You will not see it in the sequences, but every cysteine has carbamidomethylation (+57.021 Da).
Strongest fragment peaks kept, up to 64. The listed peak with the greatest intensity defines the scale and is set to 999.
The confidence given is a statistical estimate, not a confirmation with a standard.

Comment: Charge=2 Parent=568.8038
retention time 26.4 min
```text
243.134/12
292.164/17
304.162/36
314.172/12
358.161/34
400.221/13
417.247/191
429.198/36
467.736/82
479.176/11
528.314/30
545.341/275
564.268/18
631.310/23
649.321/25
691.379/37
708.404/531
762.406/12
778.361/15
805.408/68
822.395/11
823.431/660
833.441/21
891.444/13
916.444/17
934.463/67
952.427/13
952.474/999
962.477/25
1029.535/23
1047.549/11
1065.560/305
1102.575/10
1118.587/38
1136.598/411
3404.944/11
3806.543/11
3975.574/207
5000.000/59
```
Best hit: ALEDYKLER (confidence 0.99)
Monoisotopic mass: 1135.5873 Da
Error: +5.0 ppm
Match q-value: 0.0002
Observed mass: 1135.593 Da
Fragment ions:
- 304.16: y2
- 417.25: y3
- 545.34: y4
- 708.40: y5
- 823.43: y6
- 952.47: y7
- 1065.56: y8
- 314.17: b3
- 429.20: b4
- 833.44: b7
- 962.48: b8
- 400.22: y3-NH3
- 528.31: y4-NH3
- 691.38: y5-NH3
- 934.46: y7-H2O
- 467.74: y7-H2O(2+)
- 1047.55: y8-H2O
- 1136.60: parent
- 243.13: internal LE
- 292.16: internal YK
- 358.16: internal LED

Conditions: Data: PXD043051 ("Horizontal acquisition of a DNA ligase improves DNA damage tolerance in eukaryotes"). Source species: Adineta vaga. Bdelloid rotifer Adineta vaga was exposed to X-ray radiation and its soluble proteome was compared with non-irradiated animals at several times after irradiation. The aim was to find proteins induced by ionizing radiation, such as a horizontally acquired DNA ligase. Sample details: material: whole animal soluble protein extract. The digest was prepared with trypsin. What were the spectra measured on? timsTOF Pro.